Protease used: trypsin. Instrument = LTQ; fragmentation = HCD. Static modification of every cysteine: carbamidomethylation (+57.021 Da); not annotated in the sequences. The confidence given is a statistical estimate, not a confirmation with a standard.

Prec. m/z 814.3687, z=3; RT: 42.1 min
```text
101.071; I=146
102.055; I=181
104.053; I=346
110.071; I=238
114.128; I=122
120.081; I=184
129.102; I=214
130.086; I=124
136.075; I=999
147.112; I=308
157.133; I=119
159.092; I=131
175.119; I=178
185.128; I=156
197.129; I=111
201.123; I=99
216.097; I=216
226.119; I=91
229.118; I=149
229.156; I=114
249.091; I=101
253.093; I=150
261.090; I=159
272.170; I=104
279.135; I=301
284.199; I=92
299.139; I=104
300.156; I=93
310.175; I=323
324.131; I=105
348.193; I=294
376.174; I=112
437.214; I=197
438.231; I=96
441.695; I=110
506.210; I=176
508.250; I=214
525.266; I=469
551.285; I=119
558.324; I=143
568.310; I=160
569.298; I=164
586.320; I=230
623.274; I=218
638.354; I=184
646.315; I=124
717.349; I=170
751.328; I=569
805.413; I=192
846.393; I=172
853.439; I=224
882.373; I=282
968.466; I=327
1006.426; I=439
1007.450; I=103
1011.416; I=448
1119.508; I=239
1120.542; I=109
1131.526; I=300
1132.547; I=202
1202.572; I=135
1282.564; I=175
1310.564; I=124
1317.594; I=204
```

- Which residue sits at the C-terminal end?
  K (lysine).

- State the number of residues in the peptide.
  21 residues long.

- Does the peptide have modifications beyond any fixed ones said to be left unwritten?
  No modifications to list.

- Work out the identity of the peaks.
  147.112 → y1
310.175 → y2
438.231 → y3
525.266 → y4
638.354 → y5
853.439 → y7
968.466 → y8
1131.526 → y9
1202.572 → y10
1317.594 → y11
253.093 → b2
324.131 → b3
437.214 → b4
508.250 → b5
623.274 → b6
751.328 → b7
376.174 → b7(2+)
882.373 → b8
441.695 → b8(2+)
1011.416 → b9
506.210 → b9(2+)
1310.564 → b12
129.102 → y1-H2O
130.086 → y1-NH3
1282.564 → a12
157.133 → internal AI-CO
185.128 → internal AI
201.123 → internal IS
216.097 → internal SQ
229.118 → internal ID
261.090 → internal ME
300.156 → internal DAI
101.071 → imm(Q)
102.055 → imm(E)
104.053 → imm(M)
110.071 → imm(H)
136.075 → imm(Y)

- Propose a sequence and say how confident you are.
  HDAIADQMEIDAYDSQISQYK, 99%